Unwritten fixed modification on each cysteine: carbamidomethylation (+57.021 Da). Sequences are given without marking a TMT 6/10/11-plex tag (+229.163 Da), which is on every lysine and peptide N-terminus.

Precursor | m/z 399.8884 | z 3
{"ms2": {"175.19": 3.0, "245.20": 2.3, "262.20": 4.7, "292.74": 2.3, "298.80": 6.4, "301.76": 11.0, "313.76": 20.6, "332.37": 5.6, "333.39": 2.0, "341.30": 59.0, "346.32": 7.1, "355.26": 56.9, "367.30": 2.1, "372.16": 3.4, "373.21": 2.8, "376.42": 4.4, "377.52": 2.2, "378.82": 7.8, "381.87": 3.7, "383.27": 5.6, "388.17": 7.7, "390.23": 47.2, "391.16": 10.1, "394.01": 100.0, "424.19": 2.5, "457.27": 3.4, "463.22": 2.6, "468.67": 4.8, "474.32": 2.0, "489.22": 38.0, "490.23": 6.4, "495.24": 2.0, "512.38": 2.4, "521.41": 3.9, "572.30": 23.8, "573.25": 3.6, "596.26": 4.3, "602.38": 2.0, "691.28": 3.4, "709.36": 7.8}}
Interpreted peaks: 175.19 (y1), 262.20 (y2), 390.23 (y3), 489.22 (y4), 313.76 (y5^2), 457.27 (b2), 572.30 (b3), 709.36 (b4), 355.26 (b4^2), 512.38 (b7^2), 372.16 (y3-H2O), 394.01 (precursor-H2O^3), 391.16 (y3 M+1), 490.23 (y4 M+1), 573.25 (b3 M+1)
Interpretation: VQDHVQSR - 0.99
Modified residues: only the fixed ones
Formula: C47[13C]4H85N16[15N]O16
Mass error: -2.6 ppm
Explained intensity: 67%
Bond coverage: 6 of 7
Neutral mass: 1196.643 Da
Order taken from the database: V1-Q2

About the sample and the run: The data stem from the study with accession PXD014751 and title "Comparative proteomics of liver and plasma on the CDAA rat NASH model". The origin of the sample is Rattus norvegicus. Sample conditions: strain: Han Wistar (RjHan:WI); time: 12 weeks on diet; diet: CDAA and CSAA animals mixed in one TMT plex. For digestion, trypsin was used. Spectra were recorded on Orbitrap Fusion Lumos using CID fragmentation. The fragment scans are low resolution (about ±0.5 m/z).